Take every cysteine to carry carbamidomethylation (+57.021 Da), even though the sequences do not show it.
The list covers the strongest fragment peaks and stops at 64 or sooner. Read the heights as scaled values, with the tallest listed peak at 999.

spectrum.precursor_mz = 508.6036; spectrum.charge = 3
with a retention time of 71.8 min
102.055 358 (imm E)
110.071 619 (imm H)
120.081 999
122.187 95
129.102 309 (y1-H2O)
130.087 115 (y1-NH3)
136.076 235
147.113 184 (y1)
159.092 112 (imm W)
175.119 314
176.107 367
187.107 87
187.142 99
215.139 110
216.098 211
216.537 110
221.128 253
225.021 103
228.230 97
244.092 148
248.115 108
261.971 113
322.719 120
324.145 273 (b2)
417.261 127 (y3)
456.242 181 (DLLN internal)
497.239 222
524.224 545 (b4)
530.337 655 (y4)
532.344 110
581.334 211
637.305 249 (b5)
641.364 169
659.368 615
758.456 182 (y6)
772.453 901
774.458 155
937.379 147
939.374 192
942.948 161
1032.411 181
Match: HWAEIEDLLNRK
ID confidence: 0.99
Modified residues: none | Monoisotopic mass: 1522.7892 Da | Share of listed intensity explained: 37% | Species: Drosophila melanogaster | Observed mass: 1522.789 Da | Residues the ladder does not order: H1-W2, A3-E4, D7-L8, N10-R11

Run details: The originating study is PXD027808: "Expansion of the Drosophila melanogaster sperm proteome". Material from Drosophila melanogaster was analysed. Experimental condition: strain: w1118; material: sperm from seminal vesicles; time: 7 days old; medium: cornmeal medium. The digest was prepared with trypsin. Source instrument: Q Exactive.